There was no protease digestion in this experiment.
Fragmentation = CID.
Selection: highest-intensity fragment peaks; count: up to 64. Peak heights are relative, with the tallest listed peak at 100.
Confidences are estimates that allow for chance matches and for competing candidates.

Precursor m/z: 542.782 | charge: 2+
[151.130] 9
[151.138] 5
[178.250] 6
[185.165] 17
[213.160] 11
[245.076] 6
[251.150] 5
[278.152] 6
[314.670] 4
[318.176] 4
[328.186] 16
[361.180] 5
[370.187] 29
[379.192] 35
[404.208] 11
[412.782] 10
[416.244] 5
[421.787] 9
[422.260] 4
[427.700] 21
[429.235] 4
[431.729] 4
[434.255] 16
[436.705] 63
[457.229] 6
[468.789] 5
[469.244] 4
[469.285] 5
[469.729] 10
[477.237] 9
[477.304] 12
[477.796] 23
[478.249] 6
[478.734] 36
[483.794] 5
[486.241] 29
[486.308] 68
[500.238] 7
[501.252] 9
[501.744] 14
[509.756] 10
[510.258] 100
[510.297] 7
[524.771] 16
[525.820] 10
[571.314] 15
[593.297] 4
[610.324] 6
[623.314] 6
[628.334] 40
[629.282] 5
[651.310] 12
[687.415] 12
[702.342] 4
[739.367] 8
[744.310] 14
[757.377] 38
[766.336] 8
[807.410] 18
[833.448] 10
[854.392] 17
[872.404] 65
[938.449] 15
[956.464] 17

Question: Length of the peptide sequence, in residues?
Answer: 9 residues long.

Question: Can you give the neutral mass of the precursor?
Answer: 1083.549 Da, from (m/z − 1.00728) × 2.

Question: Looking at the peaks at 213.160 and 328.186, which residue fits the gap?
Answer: The two peaks differ by 115.026; this matches aspartate (D), residue mass 115.027.

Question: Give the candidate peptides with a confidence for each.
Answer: IVDEGHRMK
Probability correct: 99%

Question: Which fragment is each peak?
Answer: 185.165 a2+, 213.160 b2+, 245.076 internal DE, 278.152 y2+, 314.670 y5++, 328.186 b3+, 370.187 y6-H2O++, 379.192 y6++, 404.208 b7++, 416.244 y3-H2O+, 427.700 y7-H2O++, 429.235 a4+, 434.255 y3+, 436.705 y7++, 457.229 b4+, 469.729 b8++, 477.237 y8-H2O++, 486.241 y8++, 571.314 y4+, 623.314 a6+, 628.334 y5+, 651.310 b6+, 739.367 y6-H2O+, 757.377 y6+, 807.410 b7+, 854.392 y7-H2O+, 872.404 y7+, 938.449 b8+

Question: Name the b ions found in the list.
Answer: b2, b3, b4, b6, b7 and b8.

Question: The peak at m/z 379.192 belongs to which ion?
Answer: Ion y6++ is the peak at m/z 379.192: the last 6 residues (EGHRMK), charge 2+.

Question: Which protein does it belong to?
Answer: SWI/SNF-related matrix-associated actin-dependent regulator of chromatin subfamily A member 2 (SMARCA2, P51531), residues 849 to 857; the same sequence is also encoded elsewhere (other genes: 1).

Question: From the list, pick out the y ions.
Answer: y2, y3, y4, y5, y6, y7 and y8.